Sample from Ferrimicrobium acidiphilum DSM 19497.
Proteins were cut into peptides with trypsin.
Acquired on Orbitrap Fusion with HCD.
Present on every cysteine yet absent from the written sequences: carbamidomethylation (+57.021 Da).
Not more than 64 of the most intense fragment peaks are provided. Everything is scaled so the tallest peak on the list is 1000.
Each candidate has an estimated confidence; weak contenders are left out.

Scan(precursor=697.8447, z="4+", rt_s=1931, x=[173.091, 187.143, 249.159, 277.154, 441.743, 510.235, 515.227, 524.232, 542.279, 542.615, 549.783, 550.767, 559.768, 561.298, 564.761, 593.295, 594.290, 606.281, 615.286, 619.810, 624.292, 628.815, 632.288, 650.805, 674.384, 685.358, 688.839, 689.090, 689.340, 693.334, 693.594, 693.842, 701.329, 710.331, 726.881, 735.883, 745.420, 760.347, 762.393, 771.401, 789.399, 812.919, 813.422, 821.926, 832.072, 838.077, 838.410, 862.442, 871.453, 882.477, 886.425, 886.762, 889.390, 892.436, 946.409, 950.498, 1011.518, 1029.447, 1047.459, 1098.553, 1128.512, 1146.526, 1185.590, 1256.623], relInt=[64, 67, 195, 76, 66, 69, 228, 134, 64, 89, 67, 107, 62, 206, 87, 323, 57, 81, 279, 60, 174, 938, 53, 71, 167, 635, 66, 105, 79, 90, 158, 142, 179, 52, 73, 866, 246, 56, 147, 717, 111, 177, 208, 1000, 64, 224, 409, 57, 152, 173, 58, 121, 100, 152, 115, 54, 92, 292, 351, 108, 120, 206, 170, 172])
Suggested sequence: LYM[Oxidation]AHQEGTVTATLASSEHAISEAVR
Confidence: near certain, 99%
Modifications: oxidation on M3; Chemical formula: C118H190N34O42S; Monoisotopic mass: 2787.3498 Da; Backbone bonds with an ion: 19 of 25; From protein: Alanine dehydrogenase 1 (ald, A0A0D8FYF4); Residues: 201-226; Species: Ferrimicrobium acidiphilum; Observed mass: 2787.350 Da
What each peak is: {"y5": 561.298, "y6": 674.384, "y7": 745.420, "y8": 882.477, "y8++": 441.743, "y9": 1011.518, "y10": 1098.553, "y10++": 549.783, "y11": 1185.590, "y11++": 593.295, "y12": 1256.623, "y12++": 628.815, "y13++": 685.358, "y14++": 735.883, "y15++": 771.401, "y16++": 821.926, "y17++": 871.453, "y19++": 950.498, "y24+++": 838.077, "y25+++": 892.436, "b2": 277.154, "b5": 632.288, "b6": 760.347, "b7": 889.390, "b8": 946.409, "b9": 1047.459, "b9++": 524.232, "b10": 1146.526, "b11++": 624.292, "b13++": 710.331, "y12-H2O++": 619.810, "y14-H2O++": 726.881, "y15-H2O++": 762.393, "y16-H2O++": 812.919, "y16-NH3++": 813.422, "b9-H2O": 1029.447, "b9-H2O++": 515.227, "b10-H2O": 1128.512, "b10-H2O++": 564.761, "b11-H2O++": 615.286, "b12-H2O++": 650.805, "b13-H2O++": 701.329, "a2": 249.159, "parent-H2O++++": 693.334, "parent-NH3++++": 693.594, "int TA": 173.091, "parent-NH3++++ iso1": 693.842, "y24+++ iso1": 838.410}